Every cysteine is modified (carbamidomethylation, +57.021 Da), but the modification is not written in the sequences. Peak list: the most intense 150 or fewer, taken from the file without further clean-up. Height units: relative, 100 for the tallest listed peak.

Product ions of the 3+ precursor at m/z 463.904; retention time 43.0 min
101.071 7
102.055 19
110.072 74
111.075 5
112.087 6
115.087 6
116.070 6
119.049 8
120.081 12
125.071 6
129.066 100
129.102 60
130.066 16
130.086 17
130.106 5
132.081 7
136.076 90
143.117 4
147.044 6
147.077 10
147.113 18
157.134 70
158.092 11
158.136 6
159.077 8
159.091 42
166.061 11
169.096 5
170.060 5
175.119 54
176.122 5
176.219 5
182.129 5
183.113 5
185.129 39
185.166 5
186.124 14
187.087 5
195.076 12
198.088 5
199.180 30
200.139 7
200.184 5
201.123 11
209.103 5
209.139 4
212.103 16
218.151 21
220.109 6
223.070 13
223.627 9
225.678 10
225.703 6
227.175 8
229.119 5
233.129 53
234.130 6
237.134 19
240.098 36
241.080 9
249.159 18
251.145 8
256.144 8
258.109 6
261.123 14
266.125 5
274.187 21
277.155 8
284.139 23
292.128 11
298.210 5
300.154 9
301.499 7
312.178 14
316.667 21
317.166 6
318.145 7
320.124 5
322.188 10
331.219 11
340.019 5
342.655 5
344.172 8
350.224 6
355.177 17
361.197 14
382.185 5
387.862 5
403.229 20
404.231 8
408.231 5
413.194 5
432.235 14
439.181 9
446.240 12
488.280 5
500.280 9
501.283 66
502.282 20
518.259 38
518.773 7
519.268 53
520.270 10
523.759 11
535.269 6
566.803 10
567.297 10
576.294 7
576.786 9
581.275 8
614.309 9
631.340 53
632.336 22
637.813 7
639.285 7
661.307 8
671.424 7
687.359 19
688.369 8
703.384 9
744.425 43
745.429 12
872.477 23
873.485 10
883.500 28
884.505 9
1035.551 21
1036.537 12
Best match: EQPYGKWPWAK (99%)
Modified residues: none
Monoisotopic mass: 1388.6877 Da
Explained intensity: 29%
Measured neutral mass: 1388.690 Da
Order not fixed by the main ion series: E1-Q2, P8-W9
Interpreted peaks: 101.071 (Q immonium), 102.055 (a1), 129.102 (y1-H2O), 130.086 (y1-NH3), 130.106 (y1-H2O iso1), 136.076 (Y immonium), 147.113 (y1), 159.091 (W immonium), 200.139 (y2-H2O), 201.123 (y2-NH3), 218.151 (y2), 240.098 (b2-H2O), 241.080 (b2-NH3), 251.145 (y4++), 258.109 (b2), 318.145 (int PYG), 355.177 (int PWA), 408.231 (y6++), 446.240 (int PYGK), 501.283 (y4), 502.282 (y4 iso1), 535.269 (int YGKW), 566.803 (y9++), 687.359 (y5), 688.369 (y5 iso1), 872.477 (y7), 873.485 (y7 iso1), 1035.551 (y8)

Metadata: Species of origin: Streptomyces peucetius subsp. caesius. Protein digestion was performed with trypsin. Recorded with HCD fragmentation (instrument: Q Exactive HF).